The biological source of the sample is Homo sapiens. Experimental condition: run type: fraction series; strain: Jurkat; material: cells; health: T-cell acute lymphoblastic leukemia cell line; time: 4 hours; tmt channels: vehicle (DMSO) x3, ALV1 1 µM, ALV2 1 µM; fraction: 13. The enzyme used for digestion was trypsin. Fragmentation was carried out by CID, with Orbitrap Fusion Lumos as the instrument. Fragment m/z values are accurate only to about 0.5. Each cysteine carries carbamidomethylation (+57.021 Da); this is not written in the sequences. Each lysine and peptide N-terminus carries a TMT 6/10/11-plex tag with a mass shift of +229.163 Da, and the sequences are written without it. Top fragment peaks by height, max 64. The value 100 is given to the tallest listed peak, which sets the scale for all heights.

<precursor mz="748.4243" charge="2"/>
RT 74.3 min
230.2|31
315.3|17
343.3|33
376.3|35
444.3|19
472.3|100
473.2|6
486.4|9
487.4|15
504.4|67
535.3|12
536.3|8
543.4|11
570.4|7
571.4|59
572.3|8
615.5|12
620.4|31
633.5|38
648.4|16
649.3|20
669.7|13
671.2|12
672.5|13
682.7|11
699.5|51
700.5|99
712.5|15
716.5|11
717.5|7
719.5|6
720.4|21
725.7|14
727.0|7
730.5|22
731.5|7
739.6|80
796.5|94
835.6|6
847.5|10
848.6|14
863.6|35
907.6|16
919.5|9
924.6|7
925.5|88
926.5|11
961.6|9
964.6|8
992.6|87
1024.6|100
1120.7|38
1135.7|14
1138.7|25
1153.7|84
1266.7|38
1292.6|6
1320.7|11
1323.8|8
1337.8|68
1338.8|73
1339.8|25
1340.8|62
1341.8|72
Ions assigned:
y1 376.3
y2 504.4
y3 633.5
y4 796.5
y5 925.5
y6 1024.6
y7 1153.7
b1 343.3
b2 472.3
b3 571.4
b4 700.5
b5 863.6
b6 992.6
b7 1120.7
y2-18 486.4
y2-17 487.4
y3-18 615.5
y5-18 907.6
y7-18 1135.7
a1 315.3
a2 444.3
a3 543.4
a4 672.5
a5 835.6
a6 964.6
precursor-18^2+ 739.6
b2 M+1 473.2
b3 M+1 572.3
y5 M+1 926.5
Peptide call: LEVEYEQK
Confidence: 99%
Modifications: only the fixed ones
Molecular formula: C62[13C]8H112N12[15N]2O21
Theoretical neutral mass: 1494.8336 Da
Precursor mass error: +0.3 ppm
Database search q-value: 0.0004
Observed mass: 1494.834 Da